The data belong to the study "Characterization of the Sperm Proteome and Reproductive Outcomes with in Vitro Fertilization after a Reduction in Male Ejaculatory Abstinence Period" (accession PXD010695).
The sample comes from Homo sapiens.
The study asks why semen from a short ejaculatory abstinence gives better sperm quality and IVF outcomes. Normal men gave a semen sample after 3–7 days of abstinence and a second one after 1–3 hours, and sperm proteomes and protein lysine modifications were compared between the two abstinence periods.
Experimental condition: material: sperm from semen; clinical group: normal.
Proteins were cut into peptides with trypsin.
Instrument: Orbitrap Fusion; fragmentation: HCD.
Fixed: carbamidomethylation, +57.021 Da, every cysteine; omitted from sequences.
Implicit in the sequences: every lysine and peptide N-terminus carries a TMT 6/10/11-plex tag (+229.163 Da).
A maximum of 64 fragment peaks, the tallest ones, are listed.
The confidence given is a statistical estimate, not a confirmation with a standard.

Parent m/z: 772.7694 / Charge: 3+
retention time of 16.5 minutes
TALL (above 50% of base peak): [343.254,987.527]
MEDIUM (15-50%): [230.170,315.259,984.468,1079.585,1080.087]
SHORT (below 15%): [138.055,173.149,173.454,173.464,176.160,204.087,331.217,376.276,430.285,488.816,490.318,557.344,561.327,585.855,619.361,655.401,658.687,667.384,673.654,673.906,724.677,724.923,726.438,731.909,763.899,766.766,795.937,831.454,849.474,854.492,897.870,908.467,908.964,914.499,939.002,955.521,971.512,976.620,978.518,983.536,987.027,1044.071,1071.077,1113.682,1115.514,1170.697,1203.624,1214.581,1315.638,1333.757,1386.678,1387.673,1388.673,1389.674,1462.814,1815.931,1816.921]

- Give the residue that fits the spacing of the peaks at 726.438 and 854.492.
  With a residue mass of 128.059, glutamine (Q) matches the gap of 128.054.

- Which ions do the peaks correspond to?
  y1 = 376.276, y2 = 490.318, y3 = 619.361, y4 = 976.620, y4++ = 488.816, y5 = 1113.682, y5++ = 557.344, y6 = 1170.697, y6++ = 585.855, y7 = 1333.757, y7++ = 667.384, y8 = 1462.814, y8++ = 731.909, y9++ = 795.937, y10++ = 831.454, y12++ = 939.002, y13++ = 987.527, y13+++ = 658.687, b1 = 343.254, b4 = 655.401, b5 = 726.438, b6 = 854.492, b7 = 983.536, b9 = 1203.624, b11++ = 849.474, y13-H2O++ = 978.518, a1 = 315.259, prec-H2O+++ = 766.766, cleaved tag = 230.170

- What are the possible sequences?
  IPSQAQEYGHKENK, 99%